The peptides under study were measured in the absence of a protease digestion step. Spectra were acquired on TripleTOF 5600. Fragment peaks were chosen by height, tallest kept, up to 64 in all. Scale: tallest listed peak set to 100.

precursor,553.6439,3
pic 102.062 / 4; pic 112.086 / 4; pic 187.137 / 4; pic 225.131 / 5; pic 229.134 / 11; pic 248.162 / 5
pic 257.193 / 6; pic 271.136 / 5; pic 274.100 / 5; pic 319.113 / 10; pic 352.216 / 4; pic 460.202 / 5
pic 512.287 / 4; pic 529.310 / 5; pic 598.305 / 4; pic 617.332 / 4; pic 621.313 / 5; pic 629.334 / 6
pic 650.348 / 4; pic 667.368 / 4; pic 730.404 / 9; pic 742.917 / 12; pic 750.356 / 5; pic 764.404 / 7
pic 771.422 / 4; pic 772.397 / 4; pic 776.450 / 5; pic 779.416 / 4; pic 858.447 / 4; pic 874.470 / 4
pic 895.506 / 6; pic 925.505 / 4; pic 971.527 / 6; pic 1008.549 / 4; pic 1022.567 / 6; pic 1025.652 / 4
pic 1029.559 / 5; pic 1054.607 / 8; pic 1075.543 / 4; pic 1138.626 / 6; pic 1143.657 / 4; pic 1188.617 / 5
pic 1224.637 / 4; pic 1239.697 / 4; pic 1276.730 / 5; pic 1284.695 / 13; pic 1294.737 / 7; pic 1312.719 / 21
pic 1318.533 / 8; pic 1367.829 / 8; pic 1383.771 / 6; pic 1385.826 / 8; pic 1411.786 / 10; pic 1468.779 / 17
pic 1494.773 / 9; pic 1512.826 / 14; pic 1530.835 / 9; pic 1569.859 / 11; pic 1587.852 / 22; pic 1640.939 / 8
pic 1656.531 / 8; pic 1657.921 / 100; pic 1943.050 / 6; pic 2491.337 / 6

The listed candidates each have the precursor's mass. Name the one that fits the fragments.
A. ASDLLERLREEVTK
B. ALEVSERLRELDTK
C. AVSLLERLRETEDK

A, i.e. ASDLLERLREEVTK. A count of matched b and y ions gives 10 for A, 7 for B and 2 for C.

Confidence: strong, 95%
Peaks accounted for: {"immonium R-NH3": 112.086, "y2": 248.162, "b3": 274.100, "b6": 629.334, "y7": 874.470, "b9": 1054.607, "a11": 1284.695, "b11-H2O": 1294.737, "b11": 1312.719, "y11-H2O": 1367.829, "a12": 1383.771, "y11": 1385.826, "b12": 1411.786, "b13-H2O": 1494.773, "b13": 1512.826, "y13-H2O": 1569.859, "y13": 1587.852}